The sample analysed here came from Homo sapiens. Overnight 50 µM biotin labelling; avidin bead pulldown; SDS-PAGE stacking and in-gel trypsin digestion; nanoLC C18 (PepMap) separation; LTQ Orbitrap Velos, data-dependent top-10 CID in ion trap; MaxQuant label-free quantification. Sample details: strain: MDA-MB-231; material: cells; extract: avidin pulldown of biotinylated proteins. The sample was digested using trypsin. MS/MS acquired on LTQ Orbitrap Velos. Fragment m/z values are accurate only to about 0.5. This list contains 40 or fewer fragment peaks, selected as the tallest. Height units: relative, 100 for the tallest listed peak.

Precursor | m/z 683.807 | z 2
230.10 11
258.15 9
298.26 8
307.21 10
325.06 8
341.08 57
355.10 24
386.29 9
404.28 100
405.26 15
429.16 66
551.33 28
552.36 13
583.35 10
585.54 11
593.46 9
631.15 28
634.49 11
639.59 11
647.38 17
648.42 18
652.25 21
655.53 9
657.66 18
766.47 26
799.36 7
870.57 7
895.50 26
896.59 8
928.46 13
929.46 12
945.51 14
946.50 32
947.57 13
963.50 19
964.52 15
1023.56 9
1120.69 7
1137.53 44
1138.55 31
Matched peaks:
307.21 y2 +C(+57.02)K
404.28 y3 +P
551.33 y4 +F
652.25 y5 +T
766.47 y6 +N
895.50 y7 +E
1023.56 y8 +Q
1137.53 y9 +N
230.10 b2 +TQ
963.50 b8
386.29 y3-H2O
1120.69 y9-NH3
583.35 b5-H2O
799.36 b7-NH3
945.51 b8-H2O
946.50 b8-NH3
405.26 y3 13C
552.36 y4 13C
896.59 y7 13C
947.57 b8-NH3 13C
1138.55 y9 13C
Sequence: TQNQENTFPC(+57.02)K, probability 0.99
Mods: carbamidomethylation on C10
Chemical formula: C56H87N17O21S
Matched intensity: 56%
Bond coverage: 8 of 10
From protein: Mitotic deacetylase-associated SANT domain protein (MIDEAS, Q6PJG2)
Protein's organism: Homo sapiens
Order not shown by the fragments: T1-Q2, C10-K11